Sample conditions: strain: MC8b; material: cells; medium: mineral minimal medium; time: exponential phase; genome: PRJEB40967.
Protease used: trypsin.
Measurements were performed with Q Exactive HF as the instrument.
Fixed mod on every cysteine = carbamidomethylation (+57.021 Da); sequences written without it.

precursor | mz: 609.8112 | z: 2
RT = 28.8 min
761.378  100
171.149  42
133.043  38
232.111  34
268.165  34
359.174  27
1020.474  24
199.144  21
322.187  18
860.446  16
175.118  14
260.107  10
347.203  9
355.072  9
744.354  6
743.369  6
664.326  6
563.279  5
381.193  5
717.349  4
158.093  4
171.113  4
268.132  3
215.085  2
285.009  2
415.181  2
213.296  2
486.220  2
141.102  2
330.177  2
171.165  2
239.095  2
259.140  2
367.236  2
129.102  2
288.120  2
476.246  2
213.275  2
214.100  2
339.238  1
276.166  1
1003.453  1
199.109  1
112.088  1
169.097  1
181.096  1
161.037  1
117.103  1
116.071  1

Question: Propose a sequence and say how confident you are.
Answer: VVCVPTSEATR
Confidence in the match: 0.99

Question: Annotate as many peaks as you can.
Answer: [(175.118, "y_1"), (276.166, "y_2"), (347.203, "y_3"), (476.246, "y_4"), (563.279, "y_5"), (664.326, "y_6"), (761.378, "y_7"), (381.193, "y_7²⁺"), (860.446, "y_8"), (1020.474, "y_9"), (199.144, "b_2"), (359.174, "b_3"), (743.369, "b_7"), (158.093, "y_1-NH3"), (259.140, "y_2-NH3"), (330.177, "y_3-NH3"), (744.354, "y_7-NH3"), (1003.453, "y_9-NH3"), (171.149, "a_2"), (171.113, "int PT-CO"), (181.096, "int PT-H2O"), (199.109, "int PT"), (232.111, "int VC-CO"), (260.107, "int VC"), (288.120, "int SEA"), (415.181, "int PTSE"), (486.220, "int PTSEA"), (112.088, "immonium R-NH3"), (133.043, "immonium C(cam)")]

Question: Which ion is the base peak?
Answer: The peak at m/z 761.378 is y_7: the last 7 residues (PTSEATR), charge 1+.

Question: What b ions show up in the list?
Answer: b2, b3 and b7.

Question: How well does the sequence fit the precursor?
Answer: Since the calculated m/z is 609.8110, the error works out to +0.3 ppm.